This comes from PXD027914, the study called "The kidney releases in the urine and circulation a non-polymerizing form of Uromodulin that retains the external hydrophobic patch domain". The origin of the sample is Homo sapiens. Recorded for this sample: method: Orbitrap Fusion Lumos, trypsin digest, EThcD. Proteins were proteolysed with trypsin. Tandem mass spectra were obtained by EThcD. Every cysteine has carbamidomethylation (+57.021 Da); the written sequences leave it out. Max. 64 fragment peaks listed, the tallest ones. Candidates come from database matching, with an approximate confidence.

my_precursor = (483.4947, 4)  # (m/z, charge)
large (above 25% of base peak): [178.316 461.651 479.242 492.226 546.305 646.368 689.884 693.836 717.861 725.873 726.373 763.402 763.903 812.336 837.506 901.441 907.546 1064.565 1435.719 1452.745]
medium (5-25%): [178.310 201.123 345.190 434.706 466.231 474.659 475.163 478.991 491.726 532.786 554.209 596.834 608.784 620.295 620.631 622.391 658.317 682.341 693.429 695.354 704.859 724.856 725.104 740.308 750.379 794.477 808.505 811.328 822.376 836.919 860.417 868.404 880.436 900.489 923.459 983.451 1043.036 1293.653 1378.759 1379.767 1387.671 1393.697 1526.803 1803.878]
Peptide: AGTWLAVHPNKVSM(+15.99)M(+15.99)EK
Probability: 0.99
Mods: oxidation on M14 and oxidation on M15
Share of listed intensity explained: 38%
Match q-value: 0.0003
Protein's organism: Homo sapiens
Neutral mass: 1929.950 Da
Stretches of unproven order: A1-W4, H8-P9
Interpreted peaks: 434.706 [z7^2] | 478.991 [p-18^4] | 479.242 [p-17^4] | 491.726 [z8^2] | 532.786 [c10^2] | 546.305 [c5] | 554.209 [z4] | 596.834 [c11^2] | 608.784 [z10^2] | 646.368 [c12^2] | 658.317 [z11^2] | 689.884 [c13^2] | 693.836 [z12^2] | 740.308 [z6] | 750.379 [z13^2] | 763.402 [c14^2] | 763.903 [c14^2 M+1] | 836.919 [c15^2] | 868.404 [z7] | 901.441 [c16^2] | 983.451 [z8+1] | 1064.565 [c10] | 1378.759 [c13] | 1387.671 [z12+1]